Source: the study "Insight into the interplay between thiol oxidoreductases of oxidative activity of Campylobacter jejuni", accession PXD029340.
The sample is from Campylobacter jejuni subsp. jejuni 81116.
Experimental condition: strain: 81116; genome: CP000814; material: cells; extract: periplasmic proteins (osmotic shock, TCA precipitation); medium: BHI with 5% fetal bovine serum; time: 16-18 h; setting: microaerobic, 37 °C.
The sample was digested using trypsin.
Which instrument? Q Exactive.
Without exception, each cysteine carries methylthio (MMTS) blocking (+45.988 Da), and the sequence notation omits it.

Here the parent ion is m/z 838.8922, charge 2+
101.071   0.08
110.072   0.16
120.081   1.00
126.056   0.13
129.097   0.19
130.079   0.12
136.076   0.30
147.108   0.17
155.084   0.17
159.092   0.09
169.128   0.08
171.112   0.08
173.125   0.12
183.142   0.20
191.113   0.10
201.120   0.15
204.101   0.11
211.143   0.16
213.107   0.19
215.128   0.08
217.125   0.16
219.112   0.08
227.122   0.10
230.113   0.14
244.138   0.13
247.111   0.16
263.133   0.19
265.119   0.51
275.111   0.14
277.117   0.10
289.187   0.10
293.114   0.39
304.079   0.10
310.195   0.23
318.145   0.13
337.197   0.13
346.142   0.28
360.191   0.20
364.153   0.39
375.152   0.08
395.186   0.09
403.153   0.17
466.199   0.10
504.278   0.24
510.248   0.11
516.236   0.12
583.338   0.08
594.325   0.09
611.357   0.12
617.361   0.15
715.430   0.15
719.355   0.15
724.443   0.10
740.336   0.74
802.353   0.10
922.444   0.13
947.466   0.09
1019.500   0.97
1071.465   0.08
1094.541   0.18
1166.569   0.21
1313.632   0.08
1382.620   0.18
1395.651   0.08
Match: EYAFFPGCVLSQAAK, very strong
Molecular formula: C77H113N17O21S2 | Precursor mass error: -2.4 ppm | Intensity explained: 44% | Backbone bonds with an ion: 8 of 14 | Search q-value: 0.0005 | Neutral mass: 1675.770 Da | Order taken from the database: E1-Y2, G7-V9, S11-Q12, A13-K15
Interpreted peaks: 101.071 Imm-Q, 120.081 Imm-F, 136.076 Imm-Y, 201.120 y2-NH3+, 219.112 int. AF, 265.119 a2+, 289.187 y3+, 293.114 b2+, 304.079 int. PGC, 346.142 b3-H2O+, 364.153 b3+, 504.278 y5+, 510.248 y10++, 617.361 y6+, 922.444 y9+, 1019.500 y10+, 1166.569 y11+, 1313.632 y12+